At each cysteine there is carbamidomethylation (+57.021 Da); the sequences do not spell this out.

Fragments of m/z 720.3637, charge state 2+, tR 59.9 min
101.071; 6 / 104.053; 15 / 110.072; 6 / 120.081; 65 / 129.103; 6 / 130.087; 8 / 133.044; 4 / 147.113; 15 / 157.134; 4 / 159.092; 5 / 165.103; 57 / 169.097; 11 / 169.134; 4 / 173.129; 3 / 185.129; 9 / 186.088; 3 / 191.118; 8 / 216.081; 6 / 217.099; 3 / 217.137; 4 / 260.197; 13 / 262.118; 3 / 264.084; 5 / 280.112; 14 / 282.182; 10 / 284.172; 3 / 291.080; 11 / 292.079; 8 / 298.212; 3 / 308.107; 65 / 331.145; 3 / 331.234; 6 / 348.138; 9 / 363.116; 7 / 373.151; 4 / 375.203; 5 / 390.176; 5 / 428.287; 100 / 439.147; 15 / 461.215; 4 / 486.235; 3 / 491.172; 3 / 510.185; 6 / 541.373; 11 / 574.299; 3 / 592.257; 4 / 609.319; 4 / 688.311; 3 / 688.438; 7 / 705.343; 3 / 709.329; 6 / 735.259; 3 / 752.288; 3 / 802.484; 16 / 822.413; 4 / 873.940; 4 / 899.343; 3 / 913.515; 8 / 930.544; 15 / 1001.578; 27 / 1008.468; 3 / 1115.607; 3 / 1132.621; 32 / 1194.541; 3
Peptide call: FCMAQNFLPAIK (prob. 0.99)
Molecular formula: C66H102N16O16S2
Calculated monoisotopic mass: 1438.7101 Da
Mass error: +1.9 ppm
Backbone bonds with an ion: 10 of 11
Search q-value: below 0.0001
Species: Photorhabdus laumondii
Neutral mass: 1438.713 Da
Residues the ladder does not order: F1-C2
Fragment annotation:
- y1, 147.113
- y2, 260.197
- y3, 331.234
- y4, 428.287
- y5, 541.373
- y6, 688.438
- y7, 802.484
- y8, 930.544
- y9, 1001.578
- y10, 1132.621
- b2, 308.107
- b3, 439.147
- b4, 510.185
- b6, 752.288
- y1-H2O, 129.103
- y1-NH3, 130.087
- y8-NH3, 913.515
- b6-NH3, 735.259
- a2, 280.112
- int. AI-CO, 157.134
- int. PA, 169.097
- int. AI, 185.129
- int. NF, 262.118
- int. CM-CO, 264.084
- int. LPA, 282.182
- int. CM, 292.079
- int. MAQ, 331.145
- int. CMA, 363.116
- int. NFL, 375.203
- int. QNF, 390.176
- int. AQNF, 461.215
- int. CMAQ, 491.172
- Q immonium, 101.071
- M immonium, 104.053
- F immonium, 120.081
- C(cam) immonium, 133.044
Apparently also in the isolation window: LMWDAIGSEFGGR (2+), giving y7 709.329, y8 822.413, y10 1008.468, y11 1194.541

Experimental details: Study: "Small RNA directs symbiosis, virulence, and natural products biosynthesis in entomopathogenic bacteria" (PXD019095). Sampled organism(s): Photorhabdus laumondii. Proteolysis was carried out with trypsin. Note that the instrument was Q Exactive.